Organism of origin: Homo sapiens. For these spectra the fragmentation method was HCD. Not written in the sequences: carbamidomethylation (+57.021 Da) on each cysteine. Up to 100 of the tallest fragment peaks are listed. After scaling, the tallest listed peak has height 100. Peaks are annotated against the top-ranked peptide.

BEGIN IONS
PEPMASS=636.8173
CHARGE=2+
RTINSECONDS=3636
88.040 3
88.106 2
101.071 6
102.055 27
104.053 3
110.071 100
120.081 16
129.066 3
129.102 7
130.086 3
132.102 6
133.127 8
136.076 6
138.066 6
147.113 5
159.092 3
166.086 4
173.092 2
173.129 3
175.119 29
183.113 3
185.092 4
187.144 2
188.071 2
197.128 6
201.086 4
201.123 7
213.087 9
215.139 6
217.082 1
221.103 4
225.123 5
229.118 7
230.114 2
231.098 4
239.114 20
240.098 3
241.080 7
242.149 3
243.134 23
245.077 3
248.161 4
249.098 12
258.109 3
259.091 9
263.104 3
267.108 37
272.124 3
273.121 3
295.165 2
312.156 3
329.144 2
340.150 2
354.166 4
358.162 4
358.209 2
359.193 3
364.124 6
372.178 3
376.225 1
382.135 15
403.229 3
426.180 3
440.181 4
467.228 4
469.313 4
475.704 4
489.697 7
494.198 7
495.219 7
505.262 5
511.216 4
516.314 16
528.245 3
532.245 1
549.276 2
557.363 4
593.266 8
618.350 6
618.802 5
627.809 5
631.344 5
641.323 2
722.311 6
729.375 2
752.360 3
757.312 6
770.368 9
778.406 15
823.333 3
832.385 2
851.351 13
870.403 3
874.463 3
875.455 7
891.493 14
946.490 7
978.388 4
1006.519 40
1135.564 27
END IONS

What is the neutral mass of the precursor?
It is 1271.620 Da, since (m/z − 1.00728) × 2 gives that value.

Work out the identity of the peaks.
{"y1 +R": 175.12, "y3 +ID": 403.23, "y4 +I": 516.31, "y5 +D": 631.34, "y6 +F": 778.41, "y7 +I": 891.49, "y8 +D": 1006.52, "y9 +E": 1135.56, "b2 +HE": 267.11, "b3 +D": 382.14, "b4 +I": 495.22, "b6 +FD": 757.31, "b7 +I": 870.40, "y2-17": 273.12, "y7-17": 874.46, "b2-18": 249.10, "b3-18": 364.12, "a2": 239.11, "a4": 467.23, "prec-18^2": 627.81, "int DI-28": 201.12, "int ED-28": 217.08, "int DI": 229.12, "int ED": 245.08, "int FD": 263.10, "int EDI-18": 340.15, "int EDI": 358.16, "imm(D)": 88.04, "imm(E)": 102.06, "imm(H)": 110.07, "imm(F)": 120.08}

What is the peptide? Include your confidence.
- HEDIFDIIDR: high, 99%